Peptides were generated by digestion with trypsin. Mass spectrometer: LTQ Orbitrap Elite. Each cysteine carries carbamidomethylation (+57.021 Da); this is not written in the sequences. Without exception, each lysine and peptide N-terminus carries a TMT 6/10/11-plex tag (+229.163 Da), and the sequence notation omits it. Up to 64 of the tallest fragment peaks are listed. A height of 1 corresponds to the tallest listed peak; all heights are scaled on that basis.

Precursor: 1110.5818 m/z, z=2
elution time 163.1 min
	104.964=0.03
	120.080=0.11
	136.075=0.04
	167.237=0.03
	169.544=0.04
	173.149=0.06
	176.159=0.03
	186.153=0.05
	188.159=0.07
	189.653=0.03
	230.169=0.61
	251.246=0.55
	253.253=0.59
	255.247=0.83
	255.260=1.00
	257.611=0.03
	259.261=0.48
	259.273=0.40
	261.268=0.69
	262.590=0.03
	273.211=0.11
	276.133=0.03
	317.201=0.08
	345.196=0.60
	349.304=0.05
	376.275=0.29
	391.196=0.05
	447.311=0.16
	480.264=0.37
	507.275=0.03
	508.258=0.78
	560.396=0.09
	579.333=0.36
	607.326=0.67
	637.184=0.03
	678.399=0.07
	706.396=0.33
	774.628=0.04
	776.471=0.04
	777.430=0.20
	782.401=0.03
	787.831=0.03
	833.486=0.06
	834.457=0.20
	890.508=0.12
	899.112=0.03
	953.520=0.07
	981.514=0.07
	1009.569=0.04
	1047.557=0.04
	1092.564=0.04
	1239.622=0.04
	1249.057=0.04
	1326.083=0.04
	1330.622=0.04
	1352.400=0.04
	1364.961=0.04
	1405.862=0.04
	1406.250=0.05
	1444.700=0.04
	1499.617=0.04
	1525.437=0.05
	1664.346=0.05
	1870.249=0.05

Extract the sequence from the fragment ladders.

The precursor ion (m/z 1110.5818, charge 2+) has a neutral mass of 2219.149 Da.

y series, read from the C-terminus, starting from water plus a proton (19.018):
y1 376.275: +357.257 = K(+229.16)
y2 447.311: +71.036 = A
y3 560.396: +113.085 = L/I
y5 776.471: +216.075 = a gap, perhaps D + T, or E + S
y6 833.486: +57.015 = G
y7 890.508: +57.022 = G
y9 1092.564: +202.056 = a gap, perhaps D + S
y10 1239.622: +147.058 = F
Mass difference, last y ion to MH+: 980.53 = a gap, not read here

For the b series, read from the N-terminus and start from a proton (1.007):
b1 345.196: +344.189 = D with the terminal +229.16
b2 508.258: +163.062 = Y
b3 607.326: +99.068 = V
b4 706.396: +99.070 = V
b5 777.430: +71.034 = A
b6 834.457: +57.027 = G
b7 981.514: +147.057 = F
b(n) 1444.700: +463.186 = a gap, not read here

From these steps alone: DYVVAGFF<202.056>GG<216.075>LAK. Leu and Ile weigh the same, so both are written L.

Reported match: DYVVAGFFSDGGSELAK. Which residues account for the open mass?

202.056: SD, 202.059 by calculation
216.075: SE, 216.075 by calculation
Total: 2219.152 Da calculated, 2219.149 Da from the precursor.

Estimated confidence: 99%
Fragment ions: 120.080 imm. F; 136.075 imm. Y; 230.169 whole tag; 276.133 internal AGF; 317.201 a1; 345.196 b1; 376.275 y1; 447.311 y2; 480.264 a2; 508.258 b2; 560.396 y3; 579.333 a3; 607.326 b3; 678.399 a4; 706.396 b4; 776.471 y5; 777.430 b5; 833.486 y6; 834.457 b6; 890.508 y7; 953.520 a7; 981.514 b7; 1092.564 y9; 1239.622 y10; 1444.700 b12